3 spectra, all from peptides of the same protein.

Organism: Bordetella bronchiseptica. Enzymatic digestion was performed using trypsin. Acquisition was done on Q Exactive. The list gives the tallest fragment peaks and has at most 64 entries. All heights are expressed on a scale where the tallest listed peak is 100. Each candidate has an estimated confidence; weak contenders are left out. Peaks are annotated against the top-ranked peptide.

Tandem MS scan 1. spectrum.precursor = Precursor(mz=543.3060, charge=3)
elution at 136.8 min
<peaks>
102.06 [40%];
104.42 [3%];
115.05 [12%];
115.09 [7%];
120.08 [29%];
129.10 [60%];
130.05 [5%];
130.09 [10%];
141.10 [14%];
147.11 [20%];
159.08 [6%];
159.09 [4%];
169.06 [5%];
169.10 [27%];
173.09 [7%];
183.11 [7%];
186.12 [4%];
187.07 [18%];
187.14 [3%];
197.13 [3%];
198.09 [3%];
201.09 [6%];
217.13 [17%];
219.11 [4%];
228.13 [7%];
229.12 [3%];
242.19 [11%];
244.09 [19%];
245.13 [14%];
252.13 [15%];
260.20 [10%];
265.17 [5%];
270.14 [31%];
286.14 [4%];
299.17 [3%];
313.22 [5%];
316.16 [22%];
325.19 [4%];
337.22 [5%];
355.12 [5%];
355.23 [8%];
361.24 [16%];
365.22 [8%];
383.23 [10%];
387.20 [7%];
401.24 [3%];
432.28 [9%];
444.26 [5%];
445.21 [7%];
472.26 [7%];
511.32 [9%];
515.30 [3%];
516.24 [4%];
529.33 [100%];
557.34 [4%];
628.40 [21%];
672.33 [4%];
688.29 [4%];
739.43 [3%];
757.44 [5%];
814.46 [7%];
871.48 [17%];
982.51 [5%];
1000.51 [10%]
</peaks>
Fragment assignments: 102.06 E immonium, 120.08 F immonium, 129.10 y1-18, 130.09 y1-17, 147.11 y1, 197.13 b4-17^2+, 242.19 b2, 244.09 EGG internal, 252.13 PAT-18 internal, 260.20 y2, 265.17 y5^2+, 270.14 PAT internal, 286.14 GEV internal, 313.22 b3, 316.16 APF internal, 361.24 y3, 383.23 PATL internal, 387.20 APFA internal, 432.28 y4, 444.26 KAPF internal, 445.21 PFAE internal, 511.32 y5-18, 529.33 y5, 557.34 b5, 628.40 y6, 814.46 y8, 1000.51 b10
Candidates, best first:
* LKAPFAEGGEVPATLK - 99%

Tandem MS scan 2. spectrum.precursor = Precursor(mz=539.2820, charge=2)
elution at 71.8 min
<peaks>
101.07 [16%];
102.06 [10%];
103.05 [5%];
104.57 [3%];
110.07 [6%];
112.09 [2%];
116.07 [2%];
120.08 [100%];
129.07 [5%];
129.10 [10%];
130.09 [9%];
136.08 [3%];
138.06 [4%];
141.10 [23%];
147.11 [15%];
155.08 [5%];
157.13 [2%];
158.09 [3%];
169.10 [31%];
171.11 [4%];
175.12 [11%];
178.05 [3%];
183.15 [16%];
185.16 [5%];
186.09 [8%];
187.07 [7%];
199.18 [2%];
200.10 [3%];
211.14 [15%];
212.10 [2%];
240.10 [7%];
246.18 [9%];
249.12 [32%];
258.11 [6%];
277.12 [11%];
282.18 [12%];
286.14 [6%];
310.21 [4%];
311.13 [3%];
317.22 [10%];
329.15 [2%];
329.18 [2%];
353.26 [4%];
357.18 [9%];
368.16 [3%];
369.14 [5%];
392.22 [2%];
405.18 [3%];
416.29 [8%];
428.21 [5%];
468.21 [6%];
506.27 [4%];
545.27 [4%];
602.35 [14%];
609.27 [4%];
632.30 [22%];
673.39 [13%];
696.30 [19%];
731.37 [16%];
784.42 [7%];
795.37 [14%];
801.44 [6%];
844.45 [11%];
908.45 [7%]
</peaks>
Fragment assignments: 101.07 Q immonium, 102.06 E immonium, 120.08 F immonium, 129.10 y1-18, 130.09 y1-17, 147.11 y1, 240.10 AGE-18 internal, 246.18 y2, 249.12 a2, 258.11 AGE internal, 277.12 b2, 286.14 GEV internal, 311.13 EQA-18 internal, 317.22 y3, 329.15 EQA internal, 357.18 AGEV internal, 392.22 y8-18^2+, 405.18 b3, 416.29 y4, 602.35 y6, 673.39 y7, 784.42 y8-17, 801.44 y8
Candidates, best first:
* FEQAGEVAVK - 99%
Likely interfering peptide: APLVSGEM[Oxidation]TR, 2+, precursor 538.77. Ions: 169.10 b2, 175.12 y1, 282.18 b3, 609.27 y5, 696.30 y6, 795.37 y7, 908.45 y8

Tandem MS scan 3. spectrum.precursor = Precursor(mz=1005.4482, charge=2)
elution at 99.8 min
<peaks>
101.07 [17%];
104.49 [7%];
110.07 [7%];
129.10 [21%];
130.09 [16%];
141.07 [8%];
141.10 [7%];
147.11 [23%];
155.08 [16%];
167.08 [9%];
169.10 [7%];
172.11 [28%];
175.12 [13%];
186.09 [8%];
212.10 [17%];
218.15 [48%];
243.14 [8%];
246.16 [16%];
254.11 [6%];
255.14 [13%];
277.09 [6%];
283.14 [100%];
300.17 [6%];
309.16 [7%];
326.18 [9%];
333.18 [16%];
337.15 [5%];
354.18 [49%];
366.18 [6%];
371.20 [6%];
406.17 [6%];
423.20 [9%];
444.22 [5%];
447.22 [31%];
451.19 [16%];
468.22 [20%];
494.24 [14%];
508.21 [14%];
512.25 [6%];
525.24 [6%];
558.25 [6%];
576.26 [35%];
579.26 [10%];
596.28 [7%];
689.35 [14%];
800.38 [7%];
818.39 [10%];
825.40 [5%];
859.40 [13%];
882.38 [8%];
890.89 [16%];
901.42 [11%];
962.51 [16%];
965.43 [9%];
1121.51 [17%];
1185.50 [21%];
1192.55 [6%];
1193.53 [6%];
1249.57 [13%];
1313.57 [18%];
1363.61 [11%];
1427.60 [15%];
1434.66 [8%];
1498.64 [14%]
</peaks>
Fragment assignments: 101.07 Q immonium, 129.10 y1-18, 130.09 y1-17, 141.07 b2-18, 141.10 AP-28 internal, 147.11 y1, 155.08 PG internal, 169.10 AP internal, 186.09 GQ internal, 212.10 b3-18, 218.15 y2, 277.09 M[Oxidation]E internal, 283.14 PGQ internal, 309.16 b4-18, 333.18 y3, 354.18 APGQ internal, 366.18 b5-18, 447.22 y4, 468.22 PGQAN internal, 494.24 b6-18, 512.25 b6, 525.24 PGQANG internal, 558.25 y5-18, 576.26 y5, 689.35 y6, 800.38 y7-18, 818.39 y7, 825.40 b10, 882.38 y17-17^2+, 890.89 y17^2+, 901.42 y8-64, 965.43 y8, 1121.51 y10-64, 1185.50 y10, 1192.55 y11-64, 1249.57 y12-64, 1313.57 y12, 1363.61 y13-64, 1427.60 y13, 1434.66 b15, 1498.64 y14
Candidates, best first:
* ASAPGQANGAGYM[Oxidation]EIENDAK - 99%

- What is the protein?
  PF04314 family protein (L490_5089, A0ABR4RFT4).

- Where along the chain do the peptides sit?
  ASAPGQANGAGYMEIENDAK (39-58), LKAPFAEGGEVPATLK (116-131), FEQAGEVAVK (132-141).

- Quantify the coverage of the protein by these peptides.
  Sequence coverage: 46/163 residues, 28%.